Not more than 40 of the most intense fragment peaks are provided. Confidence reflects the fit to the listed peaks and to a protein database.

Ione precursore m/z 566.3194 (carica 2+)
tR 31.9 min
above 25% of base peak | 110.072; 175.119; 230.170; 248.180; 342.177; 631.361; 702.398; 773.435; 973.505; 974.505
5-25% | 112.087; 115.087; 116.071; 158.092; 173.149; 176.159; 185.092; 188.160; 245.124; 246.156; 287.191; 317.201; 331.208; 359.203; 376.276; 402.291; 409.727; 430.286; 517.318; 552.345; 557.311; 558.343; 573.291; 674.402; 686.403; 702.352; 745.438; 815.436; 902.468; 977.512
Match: (tmt)-SISNAAPSR, probability 0.99
Modifications: a TMT 6/10/11-plex tag on the N-terminus; Theoretical neutral mass: 1130.6247 Da; Precursor error: -0.4 ppm; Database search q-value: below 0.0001; Organism: Equus caballus; Measured neutral mass: 1130.624 Da; Stretches of unproven order: P7-S8
Fragment matches:
175.119  y1
359.203  y3
702.352  y7
815.436  y8
317.201  b1
430.286  b2
517.318  b3
631.361  b4
702.398  b5
773.435  b6
158.092  y1-NH3
245.124  y2-NH3
342.177  y3-NH3
402.291  a2
674.402  a5
745.438  a6
557.311  precursor-H2O^2+
112.087  R-NH3 immonium
230.170  whole tag

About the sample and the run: Sample organism: Equus caballus. The study asks which muscle proteins and pathways underlie susceptibility to recurrent exertional rhabdomyolysis in Thoroughbred racehorses. Gluteus medius biopsies from race-trained mares taken after exercise were compared between healthy controls and RER-susceptible horses (between episodes) by TMT-labelled quantitative proteomics; dantrolene-treated susceptible horses were studied by RNA-seq. The single deposited run is a merged TMT11 multiplex containing all samples. Sample details: strain: Thoroughbred; material: gluteus medius muscle; mixed groups: 5 RER-susceptible and 5 control horses in one TMT11 multiplex. The digestion used trypsin. Data were collected on Q Exactive HF.